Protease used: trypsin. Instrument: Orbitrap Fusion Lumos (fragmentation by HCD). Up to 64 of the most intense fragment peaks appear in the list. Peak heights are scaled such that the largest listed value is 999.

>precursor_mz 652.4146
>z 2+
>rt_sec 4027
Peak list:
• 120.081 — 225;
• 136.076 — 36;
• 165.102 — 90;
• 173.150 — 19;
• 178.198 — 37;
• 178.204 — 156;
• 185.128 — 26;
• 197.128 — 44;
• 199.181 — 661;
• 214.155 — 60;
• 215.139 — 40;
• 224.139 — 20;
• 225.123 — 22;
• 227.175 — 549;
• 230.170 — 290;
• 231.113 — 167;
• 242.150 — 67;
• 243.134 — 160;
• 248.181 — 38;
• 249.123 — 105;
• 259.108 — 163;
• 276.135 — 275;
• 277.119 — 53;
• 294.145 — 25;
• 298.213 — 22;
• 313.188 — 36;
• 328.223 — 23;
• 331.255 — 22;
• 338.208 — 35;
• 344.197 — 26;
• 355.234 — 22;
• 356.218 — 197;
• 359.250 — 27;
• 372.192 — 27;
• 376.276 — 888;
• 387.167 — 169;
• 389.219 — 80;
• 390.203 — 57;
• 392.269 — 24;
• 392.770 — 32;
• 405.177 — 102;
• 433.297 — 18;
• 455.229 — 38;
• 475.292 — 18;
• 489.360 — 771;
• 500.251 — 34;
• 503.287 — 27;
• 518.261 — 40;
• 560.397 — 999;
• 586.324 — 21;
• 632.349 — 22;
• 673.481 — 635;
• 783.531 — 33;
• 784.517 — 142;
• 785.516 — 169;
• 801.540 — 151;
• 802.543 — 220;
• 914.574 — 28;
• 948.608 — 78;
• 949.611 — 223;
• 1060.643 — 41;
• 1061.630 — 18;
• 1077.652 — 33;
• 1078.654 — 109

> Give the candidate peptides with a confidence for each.
LLEFQLALK[TMT6plex] [99%]

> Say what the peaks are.
imm F (120.081) | int. LA (185.128) | a2 (199.181) | int. QL-CO (214.155) | int. LE-CO (215.139) | int. LE-H2O (225.123) | b2 (227.175) | tag ion (230.170) | int. QL (242.150) | int. LE (243.134) | int. EF-CO (249.123) | int. EF-H2O (259.108) | int. FQ (276.135) | int. EF (277.119) | int. LAL (298.213) | int. QLA (313.188) | a3 (328.223) | b3-H2O (338.208) | b3 (356.218) | y1-NH3 (359.250) | int. LEF-H2O (372.192) | y1 (376.276) | int. EFQ-H2O (387.167) | int. FQL (389.219) | int. LEF (390.203) | int. EFQ (405.177) | a4 (475.292) | y2 (489.360) | b4 (503.287) | int. LEFQ (518.261) | y3 (560.397) | y4 (673.481) | y5-NH3 (784.517) | y5 (801.540) | y6 (948.608) | y7 (1077.652)

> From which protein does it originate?
Stress-induced-phosphoprotein 1 (Stip1, Q60864), residues 407 to 415.

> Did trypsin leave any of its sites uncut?
Zero missed sites.